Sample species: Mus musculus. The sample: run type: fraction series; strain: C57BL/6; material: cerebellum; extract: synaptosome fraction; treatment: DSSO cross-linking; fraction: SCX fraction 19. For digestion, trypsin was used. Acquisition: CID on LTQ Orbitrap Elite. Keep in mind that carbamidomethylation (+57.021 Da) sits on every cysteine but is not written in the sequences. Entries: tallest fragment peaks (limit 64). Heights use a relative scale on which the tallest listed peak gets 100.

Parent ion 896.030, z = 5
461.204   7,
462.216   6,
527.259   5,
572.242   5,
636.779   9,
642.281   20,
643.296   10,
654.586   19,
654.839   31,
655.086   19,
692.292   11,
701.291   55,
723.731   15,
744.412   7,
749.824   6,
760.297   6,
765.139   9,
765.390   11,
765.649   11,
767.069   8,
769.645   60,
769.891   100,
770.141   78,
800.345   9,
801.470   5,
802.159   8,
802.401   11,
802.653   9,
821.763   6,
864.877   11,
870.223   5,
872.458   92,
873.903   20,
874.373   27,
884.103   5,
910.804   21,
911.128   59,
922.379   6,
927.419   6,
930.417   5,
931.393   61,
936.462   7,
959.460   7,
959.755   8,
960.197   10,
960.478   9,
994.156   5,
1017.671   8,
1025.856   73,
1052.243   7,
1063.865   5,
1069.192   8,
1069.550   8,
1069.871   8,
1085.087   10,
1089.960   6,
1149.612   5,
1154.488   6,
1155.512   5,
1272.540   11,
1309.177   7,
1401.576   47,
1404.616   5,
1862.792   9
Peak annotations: y23+++ at 872.458, y27+++ at 1025.856, b17++ at 931.393, b13++ at 701.291, b13 at 1401.576, y24+++ at 910.804, b6 at 642.281, y19+++ at 723.731, b16-H2O++ at 864.877, b12 at 1272.540, b13-H2O++ at 692.292, y19++ at 1085.087, b12++ at 636.779, b15++ at 800.345, int PTFD at 461.204, y13++ at 744.412, b9 at 927.419, b17-H2O++ at 922.379, b14++ at 749.824, b21++ at 1154.488, b20++ at 1089.960, y20++ at 1149.612, b11++ at 572.242, int PSRGE at 527.259
Candidate: DPSRGEPSTSEEEPTFDPGYEPDWAVISTVRPQPHLAEPR, good, 90%
Calculated monoisotopic mass: 4475.0942 Da
Backbone bonds with an ion: 12 of 39
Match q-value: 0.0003
Source protein: TBC1 domain family member 17 (Tbc1d17, Q8BYH7)
Location: 65-104
Protein's organism: Mus musculus
Observed mass: 4475.114 Da